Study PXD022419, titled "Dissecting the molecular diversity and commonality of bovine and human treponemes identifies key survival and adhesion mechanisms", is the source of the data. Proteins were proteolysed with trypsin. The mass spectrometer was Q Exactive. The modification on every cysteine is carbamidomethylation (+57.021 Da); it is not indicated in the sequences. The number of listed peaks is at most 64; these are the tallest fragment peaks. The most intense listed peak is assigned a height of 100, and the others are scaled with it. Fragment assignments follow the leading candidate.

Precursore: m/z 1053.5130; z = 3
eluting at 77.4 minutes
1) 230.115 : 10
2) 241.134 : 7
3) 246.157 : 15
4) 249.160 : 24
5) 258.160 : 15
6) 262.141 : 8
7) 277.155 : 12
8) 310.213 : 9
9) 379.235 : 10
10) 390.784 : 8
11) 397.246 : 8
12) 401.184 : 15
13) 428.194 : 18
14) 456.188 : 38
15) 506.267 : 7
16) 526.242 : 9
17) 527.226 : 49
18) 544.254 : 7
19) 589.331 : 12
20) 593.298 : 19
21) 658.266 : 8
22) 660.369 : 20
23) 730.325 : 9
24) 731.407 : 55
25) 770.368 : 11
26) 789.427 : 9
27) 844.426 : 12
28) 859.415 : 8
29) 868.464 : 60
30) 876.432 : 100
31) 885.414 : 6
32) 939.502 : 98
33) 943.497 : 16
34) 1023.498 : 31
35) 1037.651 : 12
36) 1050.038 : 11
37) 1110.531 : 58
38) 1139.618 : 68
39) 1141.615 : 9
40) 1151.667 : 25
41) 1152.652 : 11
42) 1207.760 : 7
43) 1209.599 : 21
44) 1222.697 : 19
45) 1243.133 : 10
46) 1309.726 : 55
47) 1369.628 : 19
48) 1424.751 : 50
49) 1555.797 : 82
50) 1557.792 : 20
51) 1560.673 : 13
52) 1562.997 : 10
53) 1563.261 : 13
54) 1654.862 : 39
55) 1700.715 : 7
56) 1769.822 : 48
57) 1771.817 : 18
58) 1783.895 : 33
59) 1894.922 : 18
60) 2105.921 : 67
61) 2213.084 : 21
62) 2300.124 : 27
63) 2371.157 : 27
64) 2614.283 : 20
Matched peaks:
- 246.157: y2+ +AR
- 589.331: y5+ +TLE
- 660.369: y6+ +A
- 731.407: y7+ +A
- 868.464: y8+ +H
- 939.502: y9+ +A
- 1222.697: y12+ +AVI
- 1309.726: y13+ +S
- 1424.751: y14+ +D
- 1555.797: y15+ +M
- 1654.862: y16+ +V
- 1783.895: y17+ +E
- 2213.084: y21+
- 2300.124: y22+ +S
- 2371.157: y23+ +A
- 230.115: b2+ +QT
- 544.254: b5+ +GWA
- 859.415: b8+ +MLA
- 1894.922: y18-NH3+
- 456.188: b4-NH3+
- 526.242: b5-H2O+
- 527.226: b5-NH3+
- 658.266: b6-NH3+
- 770.368: b7-H2O+
Match: QTGWAMLASN(+0.98)SVQEVMDSAVIAHAATLEAR 80% or QTGWAMLASNSVQ(+0.98)EVMDSAVIAHAATLEAR 15%
These differ only in where the modification sits.